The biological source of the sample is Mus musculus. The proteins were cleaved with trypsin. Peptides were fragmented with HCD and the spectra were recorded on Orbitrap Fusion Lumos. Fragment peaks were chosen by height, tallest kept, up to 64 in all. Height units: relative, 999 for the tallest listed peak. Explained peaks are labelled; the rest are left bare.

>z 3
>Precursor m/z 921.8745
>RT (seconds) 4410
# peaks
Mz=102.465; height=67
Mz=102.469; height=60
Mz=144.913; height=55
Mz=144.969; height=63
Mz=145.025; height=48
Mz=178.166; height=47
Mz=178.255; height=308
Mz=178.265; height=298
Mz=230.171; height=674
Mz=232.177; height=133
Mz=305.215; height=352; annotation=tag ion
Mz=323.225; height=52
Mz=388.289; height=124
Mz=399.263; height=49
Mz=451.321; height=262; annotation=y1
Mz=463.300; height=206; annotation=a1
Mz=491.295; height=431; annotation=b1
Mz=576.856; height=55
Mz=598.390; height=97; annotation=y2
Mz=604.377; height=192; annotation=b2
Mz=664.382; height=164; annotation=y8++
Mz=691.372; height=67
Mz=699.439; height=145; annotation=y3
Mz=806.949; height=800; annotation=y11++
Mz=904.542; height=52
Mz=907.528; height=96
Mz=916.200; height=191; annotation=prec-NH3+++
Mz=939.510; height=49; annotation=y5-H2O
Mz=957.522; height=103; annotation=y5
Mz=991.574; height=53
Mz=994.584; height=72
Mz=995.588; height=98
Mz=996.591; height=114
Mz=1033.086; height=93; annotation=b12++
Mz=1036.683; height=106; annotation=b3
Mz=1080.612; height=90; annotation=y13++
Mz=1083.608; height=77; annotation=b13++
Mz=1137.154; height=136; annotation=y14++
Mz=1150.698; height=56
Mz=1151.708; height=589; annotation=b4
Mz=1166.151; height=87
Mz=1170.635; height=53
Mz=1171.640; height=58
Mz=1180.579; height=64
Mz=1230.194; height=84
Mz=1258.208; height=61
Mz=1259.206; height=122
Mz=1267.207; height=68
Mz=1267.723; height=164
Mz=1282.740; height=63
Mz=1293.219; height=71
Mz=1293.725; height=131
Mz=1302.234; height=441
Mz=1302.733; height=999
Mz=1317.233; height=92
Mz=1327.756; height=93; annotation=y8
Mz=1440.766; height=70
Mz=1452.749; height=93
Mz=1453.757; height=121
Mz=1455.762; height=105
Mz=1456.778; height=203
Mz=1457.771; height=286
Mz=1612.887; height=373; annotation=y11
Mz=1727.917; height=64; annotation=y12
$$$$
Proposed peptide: (tmtpro)-WLK(tmtpro)DGVELTREETFK(tmtpro)
Est. probability: 0.90
Mods: a TMTpro tag on the N-terminus, a TMTpro tag on K3 and a TMTpro tag on K15
Monoisotopic mass: 2762.5789 Da
Mass error: +8.3 ppm
Intensity explained: 43%
Backbone bonds with an ion: 9 of 14
Source protein: Myosin-binding protein C, cardiac-type (Mybpc3, O70468)
Position in protein: 482-496
Organism: Mus musculus
Order not fixed by the main ion series: G5-E7, L8-R10